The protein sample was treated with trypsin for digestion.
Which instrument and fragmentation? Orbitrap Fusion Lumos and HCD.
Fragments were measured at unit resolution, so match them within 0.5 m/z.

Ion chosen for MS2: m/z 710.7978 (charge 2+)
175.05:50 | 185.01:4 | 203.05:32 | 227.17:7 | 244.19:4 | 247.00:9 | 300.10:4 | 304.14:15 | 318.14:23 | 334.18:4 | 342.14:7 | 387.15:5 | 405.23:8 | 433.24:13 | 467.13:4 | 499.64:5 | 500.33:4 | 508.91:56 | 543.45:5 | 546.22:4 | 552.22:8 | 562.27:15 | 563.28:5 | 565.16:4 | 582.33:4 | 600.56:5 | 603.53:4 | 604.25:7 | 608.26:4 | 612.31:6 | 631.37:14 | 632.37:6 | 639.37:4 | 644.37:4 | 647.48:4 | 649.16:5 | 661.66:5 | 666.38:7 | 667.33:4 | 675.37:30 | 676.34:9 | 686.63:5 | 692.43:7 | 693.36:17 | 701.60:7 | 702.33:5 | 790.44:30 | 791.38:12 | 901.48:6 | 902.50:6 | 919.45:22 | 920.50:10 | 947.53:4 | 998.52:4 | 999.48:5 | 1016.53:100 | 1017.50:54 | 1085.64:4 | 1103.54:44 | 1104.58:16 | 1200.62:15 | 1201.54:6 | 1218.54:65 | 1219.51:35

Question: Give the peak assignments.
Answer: y1 or a2 (175.05) | b2-H2O (185.01) | b2 (203.05) | b3-H2O (300.10) | y2 (304.14) | b3 (318.14) | b4-H2O (387.15) | b4 (405.23) | y3 (433.24) | y8++ (508.91) | y9++ (552.22) | y4 (562.27) | y4 13C (563.28) | b6 (631.37) | b6 13C (632.37) | y5 (675.37) | y5 13C (676.34) | y6 (790.44) | y6 13C (791.38) | y7-H2O (901.48) | y7-NH3 (902.50) | y7 (919.45) | y7 13C (920.50) | y8-H2O (998.52) | y8-NH3 (999.48) | y8 (1016.53) | y8 13C (1017.50) | y9 (1103.54) | y9 13C (1104.58) | y10-H2O (1200.62) | y10 (1218.54) | y10 13C (1219.51)

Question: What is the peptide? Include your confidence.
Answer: AMDSPEDIEEER
Estimated confidence: high

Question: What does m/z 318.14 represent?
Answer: The signal at m/z 318.14 is annotated b3: the first 3 residues (AMD), charge 1+.

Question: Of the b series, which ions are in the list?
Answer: b2, b3, b4 and b6.